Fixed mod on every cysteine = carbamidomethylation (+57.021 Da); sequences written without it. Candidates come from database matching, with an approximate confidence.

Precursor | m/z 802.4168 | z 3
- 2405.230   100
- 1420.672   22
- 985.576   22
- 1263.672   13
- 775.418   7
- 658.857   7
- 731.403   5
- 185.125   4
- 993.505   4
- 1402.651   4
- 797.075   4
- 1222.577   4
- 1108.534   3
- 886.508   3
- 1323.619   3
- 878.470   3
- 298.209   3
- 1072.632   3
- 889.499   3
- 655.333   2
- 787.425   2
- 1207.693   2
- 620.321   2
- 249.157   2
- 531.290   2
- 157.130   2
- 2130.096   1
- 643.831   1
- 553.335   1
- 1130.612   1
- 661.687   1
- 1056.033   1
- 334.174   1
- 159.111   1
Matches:
1. IYGVKPVEVPTNDDFSLNLER (prob. 0.99)
PTMs: none
Calculated monoisotopic mass: 2404.2274 Da
Precursor mass error: +0.5 ppm
Order not shown by the fragments: I1-G3, V4-E8, S16-L17, N18-R21
Interpreted peaks:
- 2405.230   100 [prec]
- 1420.672   22 [y(12)]
- 985.576   22 [b(9)]
- 1263.672   13 [n/a]
- 775.418   7 [n/a]
- 658.857   7 [n/a]
- 731.403   5 [y(6)]
- 185.125   4 [n/a]
- 993.505   4 [y(8)]
- 1402.651   4 [y(12)-H2O]
- 797.075   4 [n/a]
- 1222.577   4 [y(10)]
- 1108.534   3 [y(9)]
- 886.508   3 [b(8)]
- 1323.619   3 [y(11)]
- 878.470   3 [y(7)]
- 298.209   3 [n/a]
- 1072.632   3 [n/a]
- 889.499   3 [n/a]
- 655.333   2 [n/a]
- 787.425   2 [n/a]
- 1207.693   2 [n/a]
- 620.321   2 [n/a]
- 249.157   2 [a(2)]
- 531.290   2 [y(4)]
- 157.130   2 [n/a]
- 2130.096   1 [n/a]
- 643.831   1 [n/a]
- 553.335   1 [n/a]
- 1130.612   1 [n/a]
- 661.687   1 [n/a]
- 1056.033   1 [y(19)-H2O^2]
- 334.174   1 [b(3)]
- 159.111   1 [n/a]

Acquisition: Source species: Cuniculiplasma divulgatum. Conditions of this sample: strain: S5 (JCM 30642T); material: cells; medium: modified DSMZ medium 88. Protease for the digest: trypsin.